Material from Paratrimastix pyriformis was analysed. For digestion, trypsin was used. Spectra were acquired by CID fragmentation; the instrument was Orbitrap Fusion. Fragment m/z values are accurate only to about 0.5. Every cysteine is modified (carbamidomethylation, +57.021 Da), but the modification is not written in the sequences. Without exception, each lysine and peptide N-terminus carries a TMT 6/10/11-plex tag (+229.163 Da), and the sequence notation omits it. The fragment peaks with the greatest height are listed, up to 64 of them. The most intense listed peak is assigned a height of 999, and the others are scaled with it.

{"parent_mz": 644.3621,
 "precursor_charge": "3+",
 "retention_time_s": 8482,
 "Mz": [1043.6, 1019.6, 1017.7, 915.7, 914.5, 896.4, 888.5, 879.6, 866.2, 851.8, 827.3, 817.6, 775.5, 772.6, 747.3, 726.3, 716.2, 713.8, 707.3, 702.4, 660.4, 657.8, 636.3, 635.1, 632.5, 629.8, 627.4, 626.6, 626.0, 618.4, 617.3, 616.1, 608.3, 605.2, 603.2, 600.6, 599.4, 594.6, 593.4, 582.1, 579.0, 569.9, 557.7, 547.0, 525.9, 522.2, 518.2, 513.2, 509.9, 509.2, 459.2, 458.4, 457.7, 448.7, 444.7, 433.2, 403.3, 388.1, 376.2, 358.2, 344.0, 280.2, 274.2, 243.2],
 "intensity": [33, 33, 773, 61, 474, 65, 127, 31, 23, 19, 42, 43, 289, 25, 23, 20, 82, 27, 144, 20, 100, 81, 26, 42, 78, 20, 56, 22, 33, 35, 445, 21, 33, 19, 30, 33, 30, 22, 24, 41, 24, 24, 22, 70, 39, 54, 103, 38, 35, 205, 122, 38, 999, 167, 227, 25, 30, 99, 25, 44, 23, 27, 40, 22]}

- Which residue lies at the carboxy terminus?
  Arginine (R).

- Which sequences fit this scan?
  {"AVFLDLEPTVVDEVR": "99%"}

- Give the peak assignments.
  y8 2+: 457.7
b7: 1017.7
y8: 914.5
y5: 617.3
b5: 775.5
b6 2+: 444.7
b7 2+: 509.2
y8-H2O 2+: 448.7
b11 2+: 707.3
b6: 888.5
y4: 518.2
b4: 660.4
b5 2+: 388.1
y6: 716.2
b10 2+: 657.8
y8 iso1: 915.7
y9 2+: 522.2
y2: 274.2
y5 iso1: 618.4
y9: 1043.6
y3: 403.3
y10 2+: 579.0

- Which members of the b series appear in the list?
  b4, b5, b6, b7, b10 and b11.